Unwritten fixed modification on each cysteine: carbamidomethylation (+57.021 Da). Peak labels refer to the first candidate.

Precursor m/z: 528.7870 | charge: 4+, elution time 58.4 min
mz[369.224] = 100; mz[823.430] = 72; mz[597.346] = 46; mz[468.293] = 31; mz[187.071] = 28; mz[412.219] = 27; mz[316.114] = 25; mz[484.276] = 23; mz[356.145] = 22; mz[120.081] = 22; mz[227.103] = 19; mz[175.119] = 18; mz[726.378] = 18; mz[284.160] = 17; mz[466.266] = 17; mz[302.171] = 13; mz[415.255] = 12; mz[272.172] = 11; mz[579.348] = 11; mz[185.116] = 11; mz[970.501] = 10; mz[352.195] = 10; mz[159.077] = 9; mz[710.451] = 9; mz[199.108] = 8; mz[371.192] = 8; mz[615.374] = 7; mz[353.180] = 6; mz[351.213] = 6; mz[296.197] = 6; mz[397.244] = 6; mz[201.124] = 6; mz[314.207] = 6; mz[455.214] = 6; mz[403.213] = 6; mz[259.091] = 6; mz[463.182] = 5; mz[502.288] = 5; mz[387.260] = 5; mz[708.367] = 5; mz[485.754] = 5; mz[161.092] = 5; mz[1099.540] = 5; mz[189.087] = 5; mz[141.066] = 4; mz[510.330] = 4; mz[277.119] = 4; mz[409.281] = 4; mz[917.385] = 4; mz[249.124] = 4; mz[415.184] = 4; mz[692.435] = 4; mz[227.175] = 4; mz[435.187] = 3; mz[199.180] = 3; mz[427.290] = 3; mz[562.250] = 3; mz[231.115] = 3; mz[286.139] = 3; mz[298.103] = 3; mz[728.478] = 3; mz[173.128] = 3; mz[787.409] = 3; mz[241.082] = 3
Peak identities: 175.119 y(1); 272.172 y(2); 369.224 y(3); 185.116 y(3)^2; 468.293 y(4); 726.378 y(6); 823.430 y(7); 412.219 y(7)^2; 970.501 y(8); 485.754 y(8)^2; 1099.540 y(9); 189.087 b(2); 302.171 b(3); 415.255 b(4); 615.374 b(6); 351.213 y(3)-H2O; 352.195 y(3)-NH3; 708.367 y(6)-H2O; 403.213 y(7)-H2O^2; 284.160 b(3)-H2O; 397.244 b(4)-H2O; 510.330 b(5)-H2O; 710.451 b(7)-H2O; 161.092 a(2); 387.260 a(4); 159.077 int GE-CO; 173.128 int SL-CO; 187.071 int GE; 199.108 int PE-CO; 199.180 int LI-CO; 201.124 int SL; 227.103 int PE; 227.175 int LI; 241.082 int EE-H2O; 249.124 int EF-CO; 259.091 int EE; 277.119 int EF; 286.139 int VGE; 296.197 int SLI-H2O; 298.103 int GEE-H2O; 314.207 int SLI; 316.114 int GEE; 356.145 int PEE; 415.184 int VGEE; 427.290 int SLIL; 455.214 int PEEV; 463.182 int GEEF; 120.081 imm. F
Suggested sequence: TSLILSLVGEEFPEEVPPR [99%]
Matched intensity: 81%; Source protein: Mitochondrial Rho GTPase 2 (RHOT2, Q8IXI1); Organism: Homo sapiens; Order not shown by the fragments: T1-S2, L5-S6, L7-E10

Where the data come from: Species sampled: Homo sapiens. The peptides come from proteins digested with trypsin. Which fragmentation method? HCD.